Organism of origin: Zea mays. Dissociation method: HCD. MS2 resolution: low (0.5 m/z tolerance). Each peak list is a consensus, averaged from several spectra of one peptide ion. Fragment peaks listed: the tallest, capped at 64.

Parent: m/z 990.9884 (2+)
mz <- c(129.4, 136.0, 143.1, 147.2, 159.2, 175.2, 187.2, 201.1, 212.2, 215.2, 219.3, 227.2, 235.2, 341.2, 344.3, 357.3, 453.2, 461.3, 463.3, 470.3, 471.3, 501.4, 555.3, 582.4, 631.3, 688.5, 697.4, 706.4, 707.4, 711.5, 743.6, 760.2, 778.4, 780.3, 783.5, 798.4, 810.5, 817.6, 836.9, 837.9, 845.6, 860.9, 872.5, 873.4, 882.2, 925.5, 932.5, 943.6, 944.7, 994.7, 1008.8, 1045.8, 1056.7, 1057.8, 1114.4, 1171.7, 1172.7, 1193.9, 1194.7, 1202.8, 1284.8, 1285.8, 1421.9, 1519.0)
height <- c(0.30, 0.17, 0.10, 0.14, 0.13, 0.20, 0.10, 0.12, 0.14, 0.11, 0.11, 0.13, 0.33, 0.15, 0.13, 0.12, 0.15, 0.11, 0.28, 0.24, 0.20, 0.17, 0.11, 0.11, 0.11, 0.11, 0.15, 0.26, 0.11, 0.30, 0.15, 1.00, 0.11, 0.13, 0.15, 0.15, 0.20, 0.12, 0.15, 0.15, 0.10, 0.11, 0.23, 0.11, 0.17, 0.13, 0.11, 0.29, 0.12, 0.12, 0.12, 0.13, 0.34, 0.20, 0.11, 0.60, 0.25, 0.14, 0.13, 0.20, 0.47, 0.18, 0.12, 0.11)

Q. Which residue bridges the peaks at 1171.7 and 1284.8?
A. The gap equals 113.1 and corresponds to leucine or isoleucine (L/I), which has a residue mass of 113.1.

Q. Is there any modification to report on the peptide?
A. No, none.

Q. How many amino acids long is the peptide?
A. 17 residues long.

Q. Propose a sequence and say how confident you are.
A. SMEDPHLDLAEIENIVR, very strong

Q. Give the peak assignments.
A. 760.2: y13^2; 1171.7: y10; 1284.8: y11; 1056.7: y9; 711.5: y12^2; 943.6: y8; 463.3: b4; 1172.7: y10 isotope; 872.5: y7; 810.5: b7; 1057.8: y9 isotope; 175.2: y1; 1285.8: y11 isotope; 882.2: y15^2; 501.4: y4; 743.6: y6; 697.4: b6; 925.5: b8; 1421.9: y12; 201.1: b2-H2O; 817.6: y14^2; 944.7: y8 isotope; 555.3: b10^2; 1519.0: y13; 219.3: b2; 873.4: y7 isotope

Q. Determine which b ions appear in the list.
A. b2, b4, b6, b7, b8 and b10.

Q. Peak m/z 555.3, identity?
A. It is b10^2 at m/z 555.3: the first 10 residues (SMEDPHLDLA), charge 2+.

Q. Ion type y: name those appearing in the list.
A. y1, y4, y6, y7, y8, y9, y10, y11, y12, y13, y14 and y15.